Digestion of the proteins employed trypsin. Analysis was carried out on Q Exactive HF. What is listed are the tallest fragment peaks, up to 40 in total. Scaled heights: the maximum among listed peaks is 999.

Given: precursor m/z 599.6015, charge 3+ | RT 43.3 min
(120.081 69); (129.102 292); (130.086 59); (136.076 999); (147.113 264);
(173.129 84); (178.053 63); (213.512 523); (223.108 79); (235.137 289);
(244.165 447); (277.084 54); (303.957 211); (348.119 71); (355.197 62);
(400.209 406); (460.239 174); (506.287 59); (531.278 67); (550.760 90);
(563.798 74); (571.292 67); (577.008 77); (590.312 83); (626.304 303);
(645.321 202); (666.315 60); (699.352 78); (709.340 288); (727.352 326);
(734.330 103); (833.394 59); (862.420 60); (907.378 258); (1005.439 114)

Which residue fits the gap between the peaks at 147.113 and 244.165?
Taking the difference yields 97.052, in agreement with proline (P), residue mass 97.053.

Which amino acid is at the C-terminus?
Lysine (K)

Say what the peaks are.
y1 147.113 | y2 244.165 | y4 460.239 | y5 531.278 | y6 645.321 | y8 907.378 | b3 400.209 | b5 626.304 | b6 727.352 | b8 1005.439 | y1-H2O 129.102 | y1-NH3 130.086 | y3-H2O 355.197 | b6-H2O 709.340 | a6 699.352 | imm(Y) 136.076

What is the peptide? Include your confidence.
1) RGWPETYDM[+15.9949]NASEPK, almost certain, 99%

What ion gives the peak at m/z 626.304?
m/z 626.304 = b5; the first 5 residues (RGWPE), charge 1+.